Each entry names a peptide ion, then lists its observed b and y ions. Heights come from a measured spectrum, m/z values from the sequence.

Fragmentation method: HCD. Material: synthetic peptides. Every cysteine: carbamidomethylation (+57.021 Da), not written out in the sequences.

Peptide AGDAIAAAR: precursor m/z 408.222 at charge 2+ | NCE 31
129.0659	120	b2
175.1190	110	y1
244.0928	470	b3
246.1561	40	y2
251.1608	20	y5^2
315.1299	250	b4
317.1932	160	y3
388.2303	999	y4
428.2140	30	b5
501.3144	529	y5
572.3515	270	y6
687.3784	180	y7
744.3999	130	y8

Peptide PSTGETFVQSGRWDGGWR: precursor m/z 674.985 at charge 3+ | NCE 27
175.1190	42	y1
185.0921	208	b2
286.1397	62	b3
472.2038	62	b5
475.2412	166	y4
538.7546	62	y9^2
573.2515	21	b6
602.7839	104	y10^2
652.3182	125	y11^2
725.8524	166	y12^2
774.8575	62	b14^2
776.3762	395	y13^2
840.8975	146	y14^2
869.4083	624	y15^2
919.9321	958	y16^2
924.9186	42	b17^2
963.4481	999	y17^2

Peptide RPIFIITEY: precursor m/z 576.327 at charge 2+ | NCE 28
182.0812	589	y1
254.1611	20	b2
311.1237	120	y2
314.2025	50	b5^2
367.2452	40	b3
370.7445	60	b6^2
412.1714	180	y3
421.2683	150	b7^2
485.7896	40	b8^2
514.3137	160	b4
525.2555	40	y4
627.3977	609	b5
740.4818	999	b6
841.5294	729	b7
970.5720	759	b8

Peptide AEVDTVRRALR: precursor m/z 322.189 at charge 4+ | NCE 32
175.1190	276	y1
201.0870	103	b2
257.5085	46	y6^3
258.1743	57	y4^2
288.2030	57	y2
291.1910	999	y7^3
329.5333	264	y8^3
336.2248	11	y5^2
359.2401	138	y3
362.5561	712	y9^3
385.7590	23	y6^2
405.5703	241	y10^3
436.2829	126	y7^2
493.7963	230	y8^2
515.3412	11	y4
543.3306	46	y9^2

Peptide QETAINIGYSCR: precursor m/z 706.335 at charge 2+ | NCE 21
175.1190	20	y1
258.1085	240	b2
335.1496	50	y2
359.1561	80	b3
422.1816	200	y3
430.1932	120	b4
491.7424	30	y8^2
527.2609	60	y9^2
543.2773	160	b5
577.7848	60	y10^2
585.2449	130	y4
642.2664	999	y5
657.3203	80	b6
755.3505	270	y6
770.4043	130	b7
827.4258	30	b8
869.3934	829	y7
982.4775	230	y8
990.4891	30	b9
1053.5146	130	y9
1154.5623	250	y10
1283.6049	10	y11

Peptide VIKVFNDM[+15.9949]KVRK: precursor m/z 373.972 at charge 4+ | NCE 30
147.1128	400	y1
213.1598	200	b2
303.2139	100	y2
339.2100	390	y5^2
341.2547	60	b3
396.7234	50	y6^2
402.2823	260	y3
427.5763	130	y10^3
453.7449	230	y7^2
465.2710	100	y11^3
527.2791	609	y8^2
530.3773	160	y4
576.8134	999	y9^2
640.8608	450	y10^2
677.4127	70	y5
792.4396	60	y6
906.4825	130	y7
1053.5510	40	y8

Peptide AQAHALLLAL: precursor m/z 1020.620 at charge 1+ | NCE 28
408.1990	220	b4
479.2361	509	b5
592.3202	789	b6
705.4042	999	b7
750.4872	60	y7
818.4883	819	b8
821.5244	30	y8
889.5254	579	b9

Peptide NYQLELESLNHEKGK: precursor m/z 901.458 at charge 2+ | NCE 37
147.1128	150	y1
204.1343	100	y2
278.1135	350	b2
332.2292	100	y3
406.1721	999	b3
461.2718	120	y4
519.2562	80	b4
598.3307	350	y5
712.3737	260	y6
912.4897	330	y8
1041.5323	260	y9
1154.6165	340	y10
1283.6591	100	y11
1396.7430	120	y12

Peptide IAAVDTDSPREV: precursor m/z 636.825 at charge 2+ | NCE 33
118.0863	10	y1
185.1284	719	b2
256.1656	619	b3
355.2340	40	b4
403.2299	20	y3
470.2609	20	b5
500.2827	150	y4
587.3148	579	y5
702.3417	200	y6
803.3893	450	y7
918.4163	999	y8
1017.4847	340	y9
1026.5215	60	b10
1088.5219	480	y10
1159.5590	230	y11

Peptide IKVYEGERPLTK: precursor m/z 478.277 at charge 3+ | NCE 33
147.1128	310	y1
242.1863	190	b2
248.1605	140	y2
341.2547	100	b3
400.7349	120	y7^2
458.2973	90	y4
465.2562	110	y8^2
536.7929	30	b9^2
546.7878	839	y9^2
596.3220	839	y10^2
614.3984	100	y5
660.3695	539	y11^2
743.4410	70	y6
800.4625	719	y7
929.5051	999	y8
1092.5684	759	y9
1191.6368	150	y10